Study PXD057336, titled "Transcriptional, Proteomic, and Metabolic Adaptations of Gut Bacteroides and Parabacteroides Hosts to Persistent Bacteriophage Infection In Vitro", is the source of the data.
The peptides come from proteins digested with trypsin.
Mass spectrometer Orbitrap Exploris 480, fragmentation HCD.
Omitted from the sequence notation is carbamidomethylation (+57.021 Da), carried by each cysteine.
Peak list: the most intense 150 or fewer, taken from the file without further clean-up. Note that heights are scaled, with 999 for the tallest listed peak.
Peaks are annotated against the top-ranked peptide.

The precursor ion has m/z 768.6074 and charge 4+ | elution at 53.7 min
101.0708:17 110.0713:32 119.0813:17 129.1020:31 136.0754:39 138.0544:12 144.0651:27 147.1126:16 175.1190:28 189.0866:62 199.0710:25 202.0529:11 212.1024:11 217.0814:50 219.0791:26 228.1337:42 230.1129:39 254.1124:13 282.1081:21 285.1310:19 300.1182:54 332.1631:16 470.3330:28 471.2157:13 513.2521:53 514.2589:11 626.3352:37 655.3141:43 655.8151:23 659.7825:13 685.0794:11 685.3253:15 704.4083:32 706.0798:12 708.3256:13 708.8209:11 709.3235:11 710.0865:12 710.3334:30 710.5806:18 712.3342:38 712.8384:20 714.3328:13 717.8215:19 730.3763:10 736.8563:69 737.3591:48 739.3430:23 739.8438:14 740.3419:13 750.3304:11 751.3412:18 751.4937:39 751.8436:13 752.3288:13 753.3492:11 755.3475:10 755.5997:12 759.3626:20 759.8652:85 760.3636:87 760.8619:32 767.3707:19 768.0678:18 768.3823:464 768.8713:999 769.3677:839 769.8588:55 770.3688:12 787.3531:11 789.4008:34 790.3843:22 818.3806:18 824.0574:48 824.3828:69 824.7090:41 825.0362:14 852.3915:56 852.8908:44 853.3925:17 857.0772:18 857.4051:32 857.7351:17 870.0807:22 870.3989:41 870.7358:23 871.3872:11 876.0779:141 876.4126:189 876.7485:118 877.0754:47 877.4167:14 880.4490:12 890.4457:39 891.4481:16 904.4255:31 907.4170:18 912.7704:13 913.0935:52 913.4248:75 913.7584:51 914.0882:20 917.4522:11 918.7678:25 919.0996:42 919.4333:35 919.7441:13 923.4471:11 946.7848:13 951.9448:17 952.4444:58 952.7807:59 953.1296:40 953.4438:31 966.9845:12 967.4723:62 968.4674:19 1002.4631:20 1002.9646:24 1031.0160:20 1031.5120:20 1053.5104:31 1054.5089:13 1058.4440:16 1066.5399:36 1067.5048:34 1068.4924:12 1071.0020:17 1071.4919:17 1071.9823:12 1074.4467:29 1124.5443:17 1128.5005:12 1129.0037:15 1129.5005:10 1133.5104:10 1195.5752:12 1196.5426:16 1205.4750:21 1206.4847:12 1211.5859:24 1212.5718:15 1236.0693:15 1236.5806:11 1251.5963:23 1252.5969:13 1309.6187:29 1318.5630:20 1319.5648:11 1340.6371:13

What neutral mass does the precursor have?
A neutral mass of 3070.400 Da follows from (m/z − 1.00728) × 4.

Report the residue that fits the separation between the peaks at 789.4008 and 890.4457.
Subtraction gives 101.0449, which matches the residue mass of threonine (T) (101.0477).

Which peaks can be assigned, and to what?
101.0708: imm Q
110.0713: imm H
136.0754: imm Y
175.1190: y_1
189.0866: a_2
199.0710: b_2-H2O
217.0814: b_2
300.1182: b_3-H2O
513.2521: y_4
514.2589: y_4 iso1
626.3352: y_5
714.3328: y_18+++
739.3430: y_12++
739.8438: y_12++ iso1
740.3419: y_12++ iso2
789.4008: y_6
824.0574: y_21+++
852.3915: y_14++
852.8908: y_14++ iso1
853.3925: y_14++ iso2
857.0772: y_22+++
857.4051: b_16-H2O++
876.0779: y_23+++
876.4126: y_23+++ iso1
876.7485: y_23+++ iso2
877.0754: y_23+++ iso3
890.4457: y_7
891.4481: y_7 iso1
907.4170: y_15-H2O++
918.7678: y_24+++
919.0996: y_24+++ iso1
919.4333: y_24+++ iso2
951.9448: y_16++
952.4444: y_25+++
952.7807: y_25+++ iso1
1002.4631: y_17++
1002.9646: y_17++ iso1
1053.5104: y_8
1054.5089: y_8 iso1
1068.4924: b_10
1071.0020: y_18++
1124.5443: y_9
1128.5005: y_19++
1129.0037: y_19++ iso1
1129.5005: y_19++ iso2
1211.5859: y_10
1340.6371: y_11

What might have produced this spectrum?
DTTQGVTLDHTAQPEHESAYTYISNHR
P(correct): 99%
Looks chimeric with: LNNEVSDDFKLDK [z=2] - y_1 147.1126, b_2 228.1337, b_4 471.2157, y_8 967.4723, y_9 1066.5399, y_10 1195.5752, y_11 1309.6187